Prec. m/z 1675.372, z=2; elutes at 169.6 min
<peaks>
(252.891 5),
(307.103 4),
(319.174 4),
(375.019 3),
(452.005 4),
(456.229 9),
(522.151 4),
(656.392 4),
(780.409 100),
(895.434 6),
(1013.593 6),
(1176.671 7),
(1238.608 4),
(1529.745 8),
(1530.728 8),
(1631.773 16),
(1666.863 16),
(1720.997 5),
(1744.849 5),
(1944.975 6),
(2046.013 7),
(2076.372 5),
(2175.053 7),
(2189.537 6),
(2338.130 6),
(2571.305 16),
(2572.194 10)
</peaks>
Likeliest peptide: SLKDLVMLLYETSLLTSGFTLEDPQVHSGR
Certainty: good, 90%
Modifications: none | Species: Nematostella vectensis | Residues the ladder does not order: S1-V6, M7-L9, E11-T16, S17-F19, T20-E22, P24-V26, S28-R30
Marked peaks:
<peaks>
(252.891 5) "n/a",
(307.103 4) "n/a",
(319.174 4) "y3+",
(375.019 3) "n/a",
(452.005 4) "n/a",
(456.229 9) "y4+",
(522.151 4) "n/a",
(656.392 4) "b6+",
(780.409 100) "y7+",
(895.434 6) "y8+",
(1013.593 6) "b9+",
(1176.671 7) "b10+",
(1238.608 4) "y11+",
(1529.745 8) "y14+",
(1530.728 8) "n/a",
(1631.773 16) "n/a",
(1666.863 16) "p-NH3++",
(1720.997 5) "n/a",
(1744.849 5) "n/a",
(1944.975 6) "n/a",
(2046.013 7) "n/a",
(2076.372 5) "n/a",
(2175.053 7) "n/a",
(2189.537 6) "n/a",
(2338.130 6) "n/a",
(2571.305 16) "n/a",
(2572.194 10) "n/a"
</peaks>

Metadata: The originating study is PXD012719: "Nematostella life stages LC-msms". The sample under study is from Nematostella vectensis. Proteins were cut into peptides with trypsin. Recorded with HCD fragmentation (instrument: Q Exactive).